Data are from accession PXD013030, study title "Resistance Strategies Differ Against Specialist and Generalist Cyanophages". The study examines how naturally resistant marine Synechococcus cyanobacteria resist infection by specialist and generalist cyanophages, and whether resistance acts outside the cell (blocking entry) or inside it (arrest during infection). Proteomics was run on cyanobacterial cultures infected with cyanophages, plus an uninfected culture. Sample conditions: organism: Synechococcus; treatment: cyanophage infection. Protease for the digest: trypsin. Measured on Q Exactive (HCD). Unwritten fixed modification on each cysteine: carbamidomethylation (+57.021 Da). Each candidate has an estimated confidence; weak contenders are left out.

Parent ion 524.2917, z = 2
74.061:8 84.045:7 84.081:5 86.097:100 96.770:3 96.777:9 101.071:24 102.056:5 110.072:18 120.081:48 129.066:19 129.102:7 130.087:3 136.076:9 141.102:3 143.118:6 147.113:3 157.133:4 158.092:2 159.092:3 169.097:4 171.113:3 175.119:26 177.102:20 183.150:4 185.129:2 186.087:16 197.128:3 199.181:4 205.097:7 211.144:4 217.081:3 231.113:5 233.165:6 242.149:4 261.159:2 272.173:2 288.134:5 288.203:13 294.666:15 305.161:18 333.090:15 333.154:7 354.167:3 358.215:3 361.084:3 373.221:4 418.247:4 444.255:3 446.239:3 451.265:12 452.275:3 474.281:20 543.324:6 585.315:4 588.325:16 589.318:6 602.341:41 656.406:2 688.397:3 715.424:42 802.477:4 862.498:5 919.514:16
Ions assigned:
m/z 175.12: y(1) +R
m/z 288.20: y(2) +L
m/z 474.28: y(3) +W
m/z 602.34: y(4) +Q
m/z 715.42: y(5) +L
m/z 358.22: y(5)²⁺
m/z 862.50: y(6) +F
m/z 919.51: y(7) +G
m/z 129.07: b(2) +GA
m/z 186.09: b(3) +G
m/z 333.15: b(4) +F
m/z 446.24: b(5) +L
m/z 585.32: y(4)-NH3
m/z 101.07: a(2)
m/z 158.09: a(3)
m/z 305.16: a(4)
m/z 418.25: a(5)
m/z 177.10: int(GF-CO)
m/z 205.10: int(GF)
m/z 233.17: int(FL-CO)
m/z 242.15: int(LQ)
m/z 261.16: int(FL)
m/z 84.05: imm. Q-NH3
m/z 86.10: imm. L/I
m/z 120.08: imm. F
m/z 159.09: imm. W
Interpretation: GAGFLQWLR
Match probability: 0.99
PTMs: none | Theoretical neutral mass: 1046.5661 Da | Error: +2.6 ppm | Cleavages seen: 7 of 8 | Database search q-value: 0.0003 | Order not shown by the fragments: G1-A2